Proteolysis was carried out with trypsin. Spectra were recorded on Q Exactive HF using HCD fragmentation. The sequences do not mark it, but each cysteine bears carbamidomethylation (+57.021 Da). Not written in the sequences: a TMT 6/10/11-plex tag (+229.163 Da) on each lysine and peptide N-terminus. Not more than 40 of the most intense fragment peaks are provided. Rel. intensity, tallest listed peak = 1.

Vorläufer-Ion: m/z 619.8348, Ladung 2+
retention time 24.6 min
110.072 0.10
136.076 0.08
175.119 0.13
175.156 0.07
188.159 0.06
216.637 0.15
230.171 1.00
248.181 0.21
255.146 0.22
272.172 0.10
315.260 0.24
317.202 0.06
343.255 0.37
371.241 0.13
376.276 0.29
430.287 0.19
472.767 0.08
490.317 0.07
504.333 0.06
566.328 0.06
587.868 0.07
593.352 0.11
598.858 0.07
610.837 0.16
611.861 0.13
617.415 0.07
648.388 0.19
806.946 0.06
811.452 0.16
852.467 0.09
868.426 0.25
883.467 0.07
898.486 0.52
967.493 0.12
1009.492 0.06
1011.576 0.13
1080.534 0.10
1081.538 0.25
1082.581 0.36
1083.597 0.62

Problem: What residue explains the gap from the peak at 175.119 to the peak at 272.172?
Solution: The peaks are 97.053 apart, matching proline (P) with residue mass 97.053.

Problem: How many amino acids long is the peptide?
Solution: 9 residues long.

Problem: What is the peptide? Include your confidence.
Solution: STSFSEVPR
Confidence: confident, 99%

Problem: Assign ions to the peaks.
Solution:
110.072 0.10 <?>
136.076 0.08 <?>
175.119 0.13 <y1>
175.156 0.07 <?>
188.159 0.06 <?>
216.637 0.15 <?>
230.171 1.00 <cleaved tag>
248.181 0.21 <?>
255.146 0.22 <y2-NH3>
272.172 0.10 <y2>
315.260 0.24 <?>
317.202 0.06 <b1>
343.255 0.37 <?>
371.241 0.13 <y3>
376.276 0.29 <?>
430.287 0.19 <?>
472.767 0.08 <?>
490.317 0.07 <?>
504.333 0.06 <?>
566.328 0.06 <?>
587.868 0.07 <?>
593.352 0.11 <?>
598.858 0.07 <?>
610.837 0.16 <?>
611.861 0.13 <?>
617.415 0.07 <?>
648.388 0.19 <?>
806.946 0.06 <?>
811.452 0.16 <?>
852.467 0.09 <?>
868.426 0.25 <b6>
883.467 0.07 <?>
898.486 0.52 <?>
967.493 0.12 <b7>
1009.492 0.06 <?>
1011.576 0.13 <?>
1080.534 0.10 <?>
1081.538 0.25 <?>
1082.581 0.36 <?>
1083.597 0.62 <?>

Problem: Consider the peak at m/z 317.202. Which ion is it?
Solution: m/z 317.202 represents b1, namely the first residue (S), charge 1+.

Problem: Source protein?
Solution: Supervillin (Svil, A0A8I6GFU3), residues 304 to 312.

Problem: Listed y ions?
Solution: y1, y2 and y3.

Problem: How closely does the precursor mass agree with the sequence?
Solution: +3.6 ppm, based on a calculated m/z of 619.8326.